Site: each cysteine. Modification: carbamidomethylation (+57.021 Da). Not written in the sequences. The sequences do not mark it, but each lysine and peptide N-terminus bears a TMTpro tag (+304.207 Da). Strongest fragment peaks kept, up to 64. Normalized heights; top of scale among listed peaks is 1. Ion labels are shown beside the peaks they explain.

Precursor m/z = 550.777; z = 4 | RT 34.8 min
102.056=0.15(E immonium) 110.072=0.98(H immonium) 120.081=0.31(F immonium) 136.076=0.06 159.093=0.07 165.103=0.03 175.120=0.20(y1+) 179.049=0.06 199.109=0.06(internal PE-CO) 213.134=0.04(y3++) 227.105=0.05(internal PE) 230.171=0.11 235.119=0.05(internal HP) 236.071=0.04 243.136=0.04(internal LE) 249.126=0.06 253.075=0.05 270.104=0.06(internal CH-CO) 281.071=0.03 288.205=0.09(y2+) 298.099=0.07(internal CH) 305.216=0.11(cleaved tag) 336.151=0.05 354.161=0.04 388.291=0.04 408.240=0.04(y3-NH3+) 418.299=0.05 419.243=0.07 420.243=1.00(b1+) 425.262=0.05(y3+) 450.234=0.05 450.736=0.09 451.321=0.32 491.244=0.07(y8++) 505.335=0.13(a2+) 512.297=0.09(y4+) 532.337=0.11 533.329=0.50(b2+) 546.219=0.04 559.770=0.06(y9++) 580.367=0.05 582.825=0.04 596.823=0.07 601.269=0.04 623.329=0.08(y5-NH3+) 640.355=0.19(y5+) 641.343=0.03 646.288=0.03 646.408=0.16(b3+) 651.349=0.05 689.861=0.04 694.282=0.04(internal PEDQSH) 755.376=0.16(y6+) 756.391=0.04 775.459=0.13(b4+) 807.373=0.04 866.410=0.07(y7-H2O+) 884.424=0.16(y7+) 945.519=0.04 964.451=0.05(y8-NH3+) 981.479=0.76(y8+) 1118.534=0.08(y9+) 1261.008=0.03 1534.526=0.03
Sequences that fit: {"DILEFCHPEDQSHLR": "99%"}
Mods: only the fixed ones | Elemental formula: C89[13C]7H147N25[15N]2O30S | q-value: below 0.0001 | From protein: Aryl hydrocarbon receptor nuclear translocator 2 (Arnt2, Q61324) | Species: Mus musculus | Observed mass: 2199.079 Da | Order taken from the database: F5-C6

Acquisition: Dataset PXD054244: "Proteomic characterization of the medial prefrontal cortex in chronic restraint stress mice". The sample comes from Mus musculus. Sample details: material: medial prefrontal cortex. Protein digestion was performed with trypsin. The mass spectrometer was Orbitrap Fusion Lumos.